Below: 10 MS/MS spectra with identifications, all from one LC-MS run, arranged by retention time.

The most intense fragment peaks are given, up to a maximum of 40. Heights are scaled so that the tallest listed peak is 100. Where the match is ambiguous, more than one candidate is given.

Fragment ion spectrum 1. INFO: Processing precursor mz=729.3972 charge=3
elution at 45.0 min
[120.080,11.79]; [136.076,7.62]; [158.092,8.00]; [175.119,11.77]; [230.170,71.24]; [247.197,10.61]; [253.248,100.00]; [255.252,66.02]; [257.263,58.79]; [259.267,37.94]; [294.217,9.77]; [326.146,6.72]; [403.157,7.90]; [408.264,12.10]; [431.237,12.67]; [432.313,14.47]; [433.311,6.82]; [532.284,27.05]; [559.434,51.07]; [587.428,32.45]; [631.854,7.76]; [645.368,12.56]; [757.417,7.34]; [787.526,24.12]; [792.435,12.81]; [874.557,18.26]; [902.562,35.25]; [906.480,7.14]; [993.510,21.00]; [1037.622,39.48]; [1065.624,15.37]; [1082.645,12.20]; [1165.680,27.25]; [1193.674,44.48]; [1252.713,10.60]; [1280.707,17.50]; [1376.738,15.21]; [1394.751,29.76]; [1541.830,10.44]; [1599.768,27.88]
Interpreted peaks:
175.119,y1
431.237,y4
532.284,y5
645.368,y6
792.435,y7
906.480,y8
993.510,y9
1599.768,y14
587.428,b1
294.217,b1²⁺
408.264,b3²⁺
902.562,b4
1065.624,b5
1193.674,b6
1280.707,b7
1394.751,b8
1541.830,b9
158.092,y1-NH3
631.854,b7-H2O²⁺
1376.738,b8-H2O
559.434,a1
787.526,a3
874.557,a4
1037.622,a5
1165.680,a6
1252.713,a7
120.080,imm F
136.076,imm Y
230.170,intact tag
Potential peptides: {"[TMT6plex]-K[TMT6plex]PMSYQSNFITAQGR": "firm, 99%"}
Precursor mass error: -1.0 ppm
Species: Pisum sativum

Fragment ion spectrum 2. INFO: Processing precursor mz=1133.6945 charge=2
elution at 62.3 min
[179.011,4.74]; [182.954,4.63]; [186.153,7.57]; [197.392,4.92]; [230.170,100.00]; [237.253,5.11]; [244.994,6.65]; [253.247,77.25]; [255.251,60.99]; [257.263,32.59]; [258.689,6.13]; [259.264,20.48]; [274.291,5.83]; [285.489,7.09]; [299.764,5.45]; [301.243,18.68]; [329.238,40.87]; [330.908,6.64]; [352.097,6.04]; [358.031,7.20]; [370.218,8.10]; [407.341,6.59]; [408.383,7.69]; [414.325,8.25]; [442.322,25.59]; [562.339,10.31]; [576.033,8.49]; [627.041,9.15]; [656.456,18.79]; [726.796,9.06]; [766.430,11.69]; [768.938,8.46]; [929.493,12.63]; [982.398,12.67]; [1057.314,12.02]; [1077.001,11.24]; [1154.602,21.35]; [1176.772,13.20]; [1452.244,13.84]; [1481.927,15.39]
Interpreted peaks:
562.339,y3
766.430,y5
929.493,y6
1154.602,y8
329.238,b1
442.322,b2
656.456,b4
301.243,a1
414.325,a2
230.170,intact tag
Potential peptides: {"[TMT6plex]-VILTVK[TMT6plex]PQYGFGEK[TMT6plex]": "firm, 99%"}
Precursor mass error: +1.7 ppm
Species: Pisum sativum

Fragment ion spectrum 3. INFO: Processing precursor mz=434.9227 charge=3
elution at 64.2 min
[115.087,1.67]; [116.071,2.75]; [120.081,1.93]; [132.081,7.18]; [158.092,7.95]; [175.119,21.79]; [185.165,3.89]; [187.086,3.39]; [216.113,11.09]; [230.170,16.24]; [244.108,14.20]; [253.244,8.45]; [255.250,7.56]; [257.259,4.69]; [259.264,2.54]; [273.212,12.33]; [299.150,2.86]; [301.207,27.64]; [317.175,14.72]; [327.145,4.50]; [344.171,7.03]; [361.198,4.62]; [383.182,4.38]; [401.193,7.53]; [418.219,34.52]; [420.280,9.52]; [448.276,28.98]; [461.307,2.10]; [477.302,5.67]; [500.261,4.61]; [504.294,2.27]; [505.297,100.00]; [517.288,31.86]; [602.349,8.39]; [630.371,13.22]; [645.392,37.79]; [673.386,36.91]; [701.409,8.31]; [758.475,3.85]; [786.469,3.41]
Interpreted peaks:
175.119,y1
361.198,y2
418.219,y3
517.288,y4
630.371,y5
701.409,y6
301.207,b1
448.276,b2
505.297,b3
602.349,b4
673.386,b5
786.469,b6
158.092,y1-NH3
344.171,y2-NH3
401.193,y3-NH3
500.261,y4-NH3
273.212,a1
420.280,a2
477.302,a3
645.392,a5
758.475,a6
216.113,internal-GW-CO
244.108,internal-GW
120.081,imm F
230.170,intact tag
Potential peptides: {"[TMT6plex]-AFGPALVGWR": "firm, 99%"}
Precursor mass error: +1.2 ppm
Species: Pisum sativum

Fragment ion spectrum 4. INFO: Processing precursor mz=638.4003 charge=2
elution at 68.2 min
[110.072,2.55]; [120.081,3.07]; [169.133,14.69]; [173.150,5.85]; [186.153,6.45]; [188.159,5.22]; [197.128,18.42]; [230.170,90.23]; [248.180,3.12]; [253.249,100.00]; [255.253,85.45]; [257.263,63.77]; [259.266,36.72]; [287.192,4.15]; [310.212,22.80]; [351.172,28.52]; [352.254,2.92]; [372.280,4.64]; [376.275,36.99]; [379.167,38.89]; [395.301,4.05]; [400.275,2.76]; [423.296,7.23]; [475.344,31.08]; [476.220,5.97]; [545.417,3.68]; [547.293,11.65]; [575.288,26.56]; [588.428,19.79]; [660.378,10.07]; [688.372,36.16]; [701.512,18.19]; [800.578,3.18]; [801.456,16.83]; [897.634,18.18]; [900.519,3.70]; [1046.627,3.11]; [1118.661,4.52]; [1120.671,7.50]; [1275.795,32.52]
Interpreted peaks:
376.275,y1
475.344,y2
588.428,y3
701.512,y4
800.578,y5
897.634,y6
379.167,b1
476.220,b2
575.288,b3
688.372,b4
801.456,b5
900.519,b6
351.172,a1
547.293,a3
660.378,a4
1275.795,precursor
310.212,internal-PVL
423.296,internal-PVLI
230.170,intact tag
Potential peptides: {"[+229.1629]-C[+45.9877]PVLIVK[+229.1629]": "good, 90%"}

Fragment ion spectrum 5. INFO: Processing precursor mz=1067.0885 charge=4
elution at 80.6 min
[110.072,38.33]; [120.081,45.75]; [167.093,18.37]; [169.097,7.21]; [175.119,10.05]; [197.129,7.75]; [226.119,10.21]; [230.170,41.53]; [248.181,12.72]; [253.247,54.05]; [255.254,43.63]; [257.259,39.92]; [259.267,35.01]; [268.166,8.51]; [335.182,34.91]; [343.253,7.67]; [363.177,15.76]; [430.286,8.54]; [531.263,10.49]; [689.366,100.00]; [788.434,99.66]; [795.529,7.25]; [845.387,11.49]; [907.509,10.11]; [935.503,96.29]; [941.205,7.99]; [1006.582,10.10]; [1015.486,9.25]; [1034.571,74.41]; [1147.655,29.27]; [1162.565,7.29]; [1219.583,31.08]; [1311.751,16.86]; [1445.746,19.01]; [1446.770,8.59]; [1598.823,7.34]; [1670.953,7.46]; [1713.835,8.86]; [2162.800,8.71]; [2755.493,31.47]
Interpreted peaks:
175.119,y1
531.263,y4
845.387,y7
1015.486,y9
1162.565,y10
1219.583,y11
1445.746,y13
343.253,b1
430.286,b2
689.366,b5
788.434,b6
935.503,b7
1034.571,b8
1147.655,b9
907.509,a7
1006.582,a8
169.097,internal-PA
197.129,internal-PV
226.119,internal-PAG
268.166,internal-PVA
363.177,internal-PAGH
795.529,internal-PVAVK[TMT6plex]A
110.072,imm H
120.081,imm F
230.170,intact tag
Potential peptides: {"[TMT6plex]-LSSGDVFVIPAGHPVAVK[TMT6plex]ASSNLDLLGFGINAENNQR": "good, 90%"}
Precursor mass error: +5.6 ppm

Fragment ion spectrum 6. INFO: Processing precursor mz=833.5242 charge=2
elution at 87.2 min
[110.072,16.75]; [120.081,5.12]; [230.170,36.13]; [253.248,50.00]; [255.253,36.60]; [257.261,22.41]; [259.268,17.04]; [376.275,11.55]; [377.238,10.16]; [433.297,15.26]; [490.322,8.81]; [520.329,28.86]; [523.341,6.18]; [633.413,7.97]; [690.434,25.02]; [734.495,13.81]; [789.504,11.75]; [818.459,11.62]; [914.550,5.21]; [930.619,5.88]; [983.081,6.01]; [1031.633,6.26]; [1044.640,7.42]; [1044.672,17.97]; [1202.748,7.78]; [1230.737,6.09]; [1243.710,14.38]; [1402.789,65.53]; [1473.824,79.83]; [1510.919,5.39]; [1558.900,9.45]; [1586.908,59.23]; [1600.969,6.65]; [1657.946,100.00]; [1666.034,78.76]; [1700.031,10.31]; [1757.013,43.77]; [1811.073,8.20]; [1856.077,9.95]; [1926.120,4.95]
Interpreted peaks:
376.275,y1
523.341,y2
377.238,b1
490.322,b2
818.459,b5
1666.034,precursor
120.081,imm F
230.170,intact tag
Potential peptides: {"[TMT6plex]-FLVNDILVFK[TMT6plex]": "good, 90%"}
Precursor mass error: +4.0 ppm
Species: Pisum sativum
Probable co-eluting peptide: [TMT6plex]-FK[TMT6plex]PVNWGDALAVVAEAAHQVK[TMT6plex]PDEIVGISGK[TMT6plex] (5+), giving y2 433.297, y3 520.329, y4 633.413, y5 690.434, b2 734.495, y6 789.504, b4 930.619, y8 1031.633, b6 1230.737, y10 1243.710, b8 1402.789, b9 1473.824, b10 1586.908, y11 1600.969, b11 1657.946, y12 1700.031, b12 1757.013, b13 1856.077

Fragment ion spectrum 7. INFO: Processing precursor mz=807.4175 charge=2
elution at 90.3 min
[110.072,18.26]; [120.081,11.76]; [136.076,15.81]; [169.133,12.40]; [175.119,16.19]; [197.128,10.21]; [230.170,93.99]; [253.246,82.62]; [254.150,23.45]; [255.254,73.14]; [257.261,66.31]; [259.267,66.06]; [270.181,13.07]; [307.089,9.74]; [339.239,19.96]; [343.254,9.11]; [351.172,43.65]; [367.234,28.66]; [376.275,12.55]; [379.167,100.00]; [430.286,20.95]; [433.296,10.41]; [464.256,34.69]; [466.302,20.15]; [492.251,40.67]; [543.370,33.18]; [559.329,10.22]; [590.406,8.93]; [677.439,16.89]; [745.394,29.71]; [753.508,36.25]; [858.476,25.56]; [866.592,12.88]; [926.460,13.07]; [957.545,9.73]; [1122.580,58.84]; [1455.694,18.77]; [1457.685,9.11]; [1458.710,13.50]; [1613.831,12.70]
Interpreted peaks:
175.119,y1
926.460,y8
1122.580,y10
379.167,b1
492.251,b2
745.394,b5
858.476,b6
957.545,b7
307.089,y2-NH3
351.172,a1
464.256,a2
1613.831,precursor
254.150,internal-PVG
270.181,internal-VGL
367.234,internal-IPVG
466.302,internal-PVGLV
136.076,imm Y
230.170,intact tag
Potential peptides: {"[+229.1629]-C[+45.9877]IPVGLVIGYC[+45.9877]R": "good, 90%"}

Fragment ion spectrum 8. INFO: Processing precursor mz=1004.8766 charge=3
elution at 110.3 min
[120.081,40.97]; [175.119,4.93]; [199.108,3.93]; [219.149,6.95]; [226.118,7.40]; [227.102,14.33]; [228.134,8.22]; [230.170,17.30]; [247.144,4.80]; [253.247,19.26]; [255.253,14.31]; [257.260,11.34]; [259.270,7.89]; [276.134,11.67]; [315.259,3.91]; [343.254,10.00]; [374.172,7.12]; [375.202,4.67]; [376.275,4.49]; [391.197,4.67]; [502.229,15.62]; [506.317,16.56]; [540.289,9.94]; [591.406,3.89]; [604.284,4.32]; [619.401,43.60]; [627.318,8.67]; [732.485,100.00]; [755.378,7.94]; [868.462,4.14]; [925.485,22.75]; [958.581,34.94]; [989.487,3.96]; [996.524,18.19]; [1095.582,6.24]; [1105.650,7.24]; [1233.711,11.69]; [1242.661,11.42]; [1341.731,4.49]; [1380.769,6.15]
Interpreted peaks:
175.119,y1
604.284,y5
989.487,y9
343.254,b1
506.317,b2
619.401,b3
732.485,b4
958.581,b6
1105.650,b7
1233.711,b8
1380.769,b9
540.289,y5-CH4SO
627.318,y6-CH4SO
755.378,y7-CH4SO
868.462,y8-CH4SO
925.485,y9-CH4SO
996.524,y10-CH4SO
1242.661,y12-CH4SO
1341.731,y13-CH4SO
315.259,a1
591.406,a3
199.108,internal-PE-CO
219.149,internal-FV-CO
226.118,internal-PQ
227.102,internal-PE
228.134,internal-VQ
247.144,internal-FV
276.134,internal-FQ
374.172,internal-PEF
375.202,internal-QFV
502.229,internal-PEFQ
120.081,imm F
230.170,intact tag
Potential peptides: {"[TMT6plex]-IYLLPEFQFVQVFVAGIQSPQM[Oxidation]GR": "good, 90%"}
Precursor mass error: -2.2 ppm

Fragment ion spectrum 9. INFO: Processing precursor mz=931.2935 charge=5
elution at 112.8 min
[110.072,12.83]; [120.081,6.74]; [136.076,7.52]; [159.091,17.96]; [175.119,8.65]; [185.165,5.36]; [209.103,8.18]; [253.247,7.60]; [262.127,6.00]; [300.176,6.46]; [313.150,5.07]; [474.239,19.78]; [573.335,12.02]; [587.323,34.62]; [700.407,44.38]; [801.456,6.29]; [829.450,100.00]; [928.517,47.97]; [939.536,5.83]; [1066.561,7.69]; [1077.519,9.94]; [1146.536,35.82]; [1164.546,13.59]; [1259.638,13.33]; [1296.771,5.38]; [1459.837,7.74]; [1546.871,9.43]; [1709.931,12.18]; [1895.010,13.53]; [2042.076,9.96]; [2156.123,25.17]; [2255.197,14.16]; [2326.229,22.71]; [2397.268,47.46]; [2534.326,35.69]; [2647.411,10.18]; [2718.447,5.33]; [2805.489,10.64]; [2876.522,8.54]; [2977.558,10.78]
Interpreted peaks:
175.119,y1
573.335,y5
1296.771,y12
1459.837,y13
1546.871,y14
1709.931,y15
1895.010,y17
2042.076,y18
2156.123,y19
2255.197,y20
2326.229,y21
2397.268,y22
2534.326,y23
2647.411,y24
2718.447,y25
2805.489,y26
2876.522,y27
2977.558,y28
474.239,b2
587.323,b3
700.407,b4
829.450,b5
928.517,b6
1077.519,b7
1164.546,b8
939.536,y8-NH3
1146.536,b8-H2O
801.456,a5
209.103,internal-HA
110.072,imm H
120.081,imm F
136.076,imm Y
159.091,imm W
Potential peptides: {"[+229.1629]-EDLIEVC[+45.9877]SIVIWTASALHAAVNFGQYSYGGLILNRPTLSR": "good, 90%"}

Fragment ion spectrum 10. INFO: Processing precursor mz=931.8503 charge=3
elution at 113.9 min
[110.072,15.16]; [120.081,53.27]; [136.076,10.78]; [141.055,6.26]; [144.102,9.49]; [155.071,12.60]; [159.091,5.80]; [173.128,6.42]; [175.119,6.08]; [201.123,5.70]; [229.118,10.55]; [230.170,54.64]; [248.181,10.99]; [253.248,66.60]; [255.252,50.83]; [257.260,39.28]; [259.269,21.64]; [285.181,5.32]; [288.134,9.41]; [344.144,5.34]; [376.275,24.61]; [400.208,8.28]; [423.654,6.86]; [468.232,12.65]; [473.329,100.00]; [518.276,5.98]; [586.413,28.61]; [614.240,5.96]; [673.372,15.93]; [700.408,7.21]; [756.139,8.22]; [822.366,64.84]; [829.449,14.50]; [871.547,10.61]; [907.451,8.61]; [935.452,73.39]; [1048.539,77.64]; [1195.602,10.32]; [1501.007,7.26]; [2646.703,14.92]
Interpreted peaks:
376.275,y1
473.329,y2
586.413,y3
871.547,y6
673.372,b5
822.366,b6
935.452,b7
1048.539,b8
1195.602,b9
173.128,internal-SL-CO
201.123,internal-SL
229.118,internal-LD
344.144,internal-LDD
120.081,imm F
230.170,intact tag
Potential peptides: {"[+229.1629]-DIGTGC[+45.9877]LLFASLLDDIGIDLPK[+229.1629]": "good, 90%"}
Species: Pisum sativum

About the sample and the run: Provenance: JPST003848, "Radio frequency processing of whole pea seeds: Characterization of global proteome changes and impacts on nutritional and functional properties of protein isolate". Species of origin: Lathyrus oleraceus subsp. oleraceus. The sample: material: seed protein isolate. The digestion used trypsin. What were the spectra measured on? Q Exactive.